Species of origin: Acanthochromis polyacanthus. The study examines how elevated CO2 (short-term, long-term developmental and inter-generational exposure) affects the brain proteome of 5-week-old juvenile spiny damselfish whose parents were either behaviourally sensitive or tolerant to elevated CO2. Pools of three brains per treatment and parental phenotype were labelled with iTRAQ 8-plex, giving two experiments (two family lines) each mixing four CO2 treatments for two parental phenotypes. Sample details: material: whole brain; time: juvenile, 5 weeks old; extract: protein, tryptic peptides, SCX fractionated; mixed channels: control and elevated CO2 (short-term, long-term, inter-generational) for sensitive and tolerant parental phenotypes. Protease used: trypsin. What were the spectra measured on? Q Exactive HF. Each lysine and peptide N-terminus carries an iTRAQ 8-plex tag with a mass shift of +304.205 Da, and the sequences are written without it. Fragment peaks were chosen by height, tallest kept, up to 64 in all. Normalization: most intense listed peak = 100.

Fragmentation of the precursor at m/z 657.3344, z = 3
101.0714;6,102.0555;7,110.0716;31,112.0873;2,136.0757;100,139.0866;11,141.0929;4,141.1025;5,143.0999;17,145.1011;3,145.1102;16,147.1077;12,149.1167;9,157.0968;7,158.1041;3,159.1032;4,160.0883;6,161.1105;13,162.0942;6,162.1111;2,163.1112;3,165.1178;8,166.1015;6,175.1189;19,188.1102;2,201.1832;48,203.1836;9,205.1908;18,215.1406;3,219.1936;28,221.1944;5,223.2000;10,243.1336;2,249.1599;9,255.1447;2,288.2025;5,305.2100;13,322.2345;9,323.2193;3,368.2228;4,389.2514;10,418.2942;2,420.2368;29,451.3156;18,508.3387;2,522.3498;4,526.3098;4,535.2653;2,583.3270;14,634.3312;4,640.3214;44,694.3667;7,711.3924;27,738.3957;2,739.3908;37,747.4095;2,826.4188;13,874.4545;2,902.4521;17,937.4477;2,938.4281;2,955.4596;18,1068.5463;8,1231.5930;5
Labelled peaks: 101.0714 (imm Q); 102.0555 (imm E); 110.0716 (imm H); 112.0873 (imm R-NH3); 136.0757 (imm Y); 157.0968 (internal-GV); 175.1189 (y1); 215.1406 (internal-TL); 243.1336 (internal-LE); 255.1447 (y4-NH3²⁺); 288.2025 (y2); 305.2100 (intact tag); 389.2514 (y3); 420.2368 (b1); 526.3098 (y4); 583.3270 (y5); 640.3214 (b3); 694.3667 (y6-NH3); 711.3924 (y6); 739.3908 (b4); 826.4188 (y7); 874.4545 (a5); 902.4521 (b5); 937.4477 (y8-H2O); 938.4281 (y8-NH3); 955.4596 (y8); 1068.5463 (y9); 1231.5930 (y10)
Putative IDs:
1. DYGVYLEDQGHTLR, probability 99%
Modifications: only the fixed ones
Chemical formula: C80[13C]7H132N23[15N]O28
Calculated monoisotopic mass: 1968.9848 Da
Bond coverage: 12 of 13
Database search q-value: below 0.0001
Neutral mass: 1968.981 Da
Order not fixed by the main ion series: Y2-G3